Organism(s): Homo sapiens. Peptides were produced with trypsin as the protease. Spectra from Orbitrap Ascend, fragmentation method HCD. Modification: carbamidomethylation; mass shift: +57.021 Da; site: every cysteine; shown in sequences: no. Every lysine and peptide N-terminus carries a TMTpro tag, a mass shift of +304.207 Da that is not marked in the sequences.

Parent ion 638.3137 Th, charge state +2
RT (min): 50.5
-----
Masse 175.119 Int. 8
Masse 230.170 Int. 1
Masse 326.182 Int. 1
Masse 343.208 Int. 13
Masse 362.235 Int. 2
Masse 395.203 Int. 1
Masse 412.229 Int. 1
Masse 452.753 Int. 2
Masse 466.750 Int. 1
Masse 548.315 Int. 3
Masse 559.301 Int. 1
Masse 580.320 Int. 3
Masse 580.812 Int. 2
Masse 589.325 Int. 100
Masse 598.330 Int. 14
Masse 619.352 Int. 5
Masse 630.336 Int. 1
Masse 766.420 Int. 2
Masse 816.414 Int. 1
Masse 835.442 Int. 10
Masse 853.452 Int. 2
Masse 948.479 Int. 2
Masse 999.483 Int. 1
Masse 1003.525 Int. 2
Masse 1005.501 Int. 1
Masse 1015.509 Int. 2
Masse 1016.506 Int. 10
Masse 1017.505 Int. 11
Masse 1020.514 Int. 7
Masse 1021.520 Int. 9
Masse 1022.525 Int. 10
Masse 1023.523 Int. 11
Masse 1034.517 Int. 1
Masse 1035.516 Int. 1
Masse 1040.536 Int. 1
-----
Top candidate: GWAFS(+79.97)PAR - 99%
Mods: phosphorylation on S5 | Molecular formula: C50[13C]7H84N13[15N]2O16P | Calculated mass: 1274.6134 Da | Precursor error: -0.4 ppm | Share of listed intensity explained: 61% | Bond coverage: 6 of 7 | Protein match: Immunoglobulin-like domain-containing receptor 2 (ILDR2, Q71H61) | Precursor neutral mass: 1274.613 Da | Stretches of unproven order: P6-A7
Ions assigned:
y1: 175.119
y3-17: 326.182
y3: 343.208
b1: 362.235
y4-98: 412.229
b2: 548.315
y5-98: 559.301
precursor-98^2+: 589.325
b3: 619.352
y6-98: 630.336
b4: 766.420
y7-98: 816.414
b5-98: 835.442
b7-98: 1003.525